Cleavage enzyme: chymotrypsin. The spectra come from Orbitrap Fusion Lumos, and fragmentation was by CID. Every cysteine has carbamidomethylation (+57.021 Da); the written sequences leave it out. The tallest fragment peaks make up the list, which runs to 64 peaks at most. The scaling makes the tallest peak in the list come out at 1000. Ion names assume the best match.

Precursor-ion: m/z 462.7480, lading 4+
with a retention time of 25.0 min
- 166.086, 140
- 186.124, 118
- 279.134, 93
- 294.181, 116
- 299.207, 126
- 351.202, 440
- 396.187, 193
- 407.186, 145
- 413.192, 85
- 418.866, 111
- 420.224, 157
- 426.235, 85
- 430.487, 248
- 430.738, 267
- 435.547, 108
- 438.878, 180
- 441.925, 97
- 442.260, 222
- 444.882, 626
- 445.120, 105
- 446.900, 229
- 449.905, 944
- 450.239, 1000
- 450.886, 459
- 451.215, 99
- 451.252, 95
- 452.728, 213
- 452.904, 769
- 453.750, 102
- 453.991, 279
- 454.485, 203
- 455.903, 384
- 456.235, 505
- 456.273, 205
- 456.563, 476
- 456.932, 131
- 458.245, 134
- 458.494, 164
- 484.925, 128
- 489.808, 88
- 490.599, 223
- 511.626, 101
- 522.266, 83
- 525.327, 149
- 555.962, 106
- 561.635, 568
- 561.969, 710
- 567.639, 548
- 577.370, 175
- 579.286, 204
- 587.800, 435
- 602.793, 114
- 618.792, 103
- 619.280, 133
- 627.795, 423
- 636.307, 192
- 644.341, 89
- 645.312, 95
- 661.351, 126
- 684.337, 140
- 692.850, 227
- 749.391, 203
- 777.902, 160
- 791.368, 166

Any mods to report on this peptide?
None.

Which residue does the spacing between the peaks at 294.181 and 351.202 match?
The two peaks differ by 57.021; this matches glycine (G), residue mass 57.021.

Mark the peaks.
166.09: y1
294.18: y2
351.20: y3
577.37: y5
511.63: y13+++
430.49: y15++++
522.27: b9++
579.29: b10++
636.31: b11++
692.85: b12++
749.39: b13++
777.90: b14++
561.64: b15+++
456.24: b8-NH3++
627.80: b11-NH3++
684.34: b12-NH3++
458.25: precursor-H2O++++
458.49: precursor-NH3++++
299.21: internal-LGK
430.74: y15++++ isotope
561.97: b15+++ isotope

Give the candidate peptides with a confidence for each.
EGERARTKDNNLLGKF
Est. probability: 99%